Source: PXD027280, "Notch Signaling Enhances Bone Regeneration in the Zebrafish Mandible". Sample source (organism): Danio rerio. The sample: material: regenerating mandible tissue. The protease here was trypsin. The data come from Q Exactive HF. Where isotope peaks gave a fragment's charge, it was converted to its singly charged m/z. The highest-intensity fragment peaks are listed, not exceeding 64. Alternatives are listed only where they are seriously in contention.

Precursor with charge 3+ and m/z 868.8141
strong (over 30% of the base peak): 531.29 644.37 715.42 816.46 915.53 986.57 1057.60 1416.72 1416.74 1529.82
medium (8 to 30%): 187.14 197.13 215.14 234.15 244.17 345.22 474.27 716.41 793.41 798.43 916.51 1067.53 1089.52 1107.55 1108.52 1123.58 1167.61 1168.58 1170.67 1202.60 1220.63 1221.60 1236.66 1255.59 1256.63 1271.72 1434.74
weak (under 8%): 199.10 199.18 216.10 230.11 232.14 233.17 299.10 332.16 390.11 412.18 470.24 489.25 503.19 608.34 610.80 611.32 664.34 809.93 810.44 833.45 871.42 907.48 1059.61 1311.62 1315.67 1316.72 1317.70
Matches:
- TIGSFLNSESALLTIAAVTALGEIGR: firm
Modified residues: none
Formula: C115H194N30O38
Intensity explained: 67%
Cleavages seen: 15 of 25
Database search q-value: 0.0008
Species: Danio rerio
Measured neutral mass: 2603.420 Da
Matched peaks:
mz,ion
187.14,a2
197.13,b2-H2O
215.14,b2
232.14,y2
244.17,a3
345.22,y3
474.27,y4
531.29,y5
644.37,y6
715.42,y7
816.46,y8
915.53,y9
986.57,y10
1057.60,y11
1089.52,b11-H2O
1107.55,b11
1170.67,y12
1202.60,b12-H2O
1220.63,b12
1271.72,y13
1315.67,b13-H2O
1416.74,b14-H2O
1434.74,b14
1529.82,b15-H2O